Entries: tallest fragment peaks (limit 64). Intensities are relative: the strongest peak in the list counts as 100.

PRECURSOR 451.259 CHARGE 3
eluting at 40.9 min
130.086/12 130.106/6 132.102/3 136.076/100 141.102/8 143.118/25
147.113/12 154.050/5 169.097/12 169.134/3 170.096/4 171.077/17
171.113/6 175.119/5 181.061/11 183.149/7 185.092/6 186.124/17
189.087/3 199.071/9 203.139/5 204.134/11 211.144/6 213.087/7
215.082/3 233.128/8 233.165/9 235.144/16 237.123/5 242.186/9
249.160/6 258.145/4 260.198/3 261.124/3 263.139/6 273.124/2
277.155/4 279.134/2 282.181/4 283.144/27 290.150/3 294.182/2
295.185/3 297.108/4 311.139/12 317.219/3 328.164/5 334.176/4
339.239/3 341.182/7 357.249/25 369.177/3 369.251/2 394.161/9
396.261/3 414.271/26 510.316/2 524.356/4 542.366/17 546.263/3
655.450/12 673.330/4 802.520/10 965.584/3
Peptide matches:
  ESGLYFIK(+57.02)PLK, 0.70
Neutral mass: 1350.755 Da
Ion assignments: 130.086 -> y1-NH3, 136.076 -> Y immonium, 147.113 -> y1, 189.087 -> a2, 199.071 -> b2-H2O, 242.186 -> y2-H2O, 258.145 -> internal SGL, 260.198 -> y2, 334.176 -> internal GLY, 339.239 -> y3-H2O, 357.249 -> y3, 369.177 -> b4-H2O, 396.261 -> internal IK(+57.02)P, 524.356 -> y4-H2O, 542.366 -> y4, 655.450 -> y5, 802.520 -> y6, 965.584 -> y7

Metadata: The origin of the sample is Equus caballus. Conditions of this sample: material: synovial fluid; health: healthy; collection: post mortem, abattoir; extract: ProteoMiner low-abundance protein enrichment, on-bead tryptic digest. The digest was prepared with trypsin. Measurements were performed with Q Exactive as the instrument.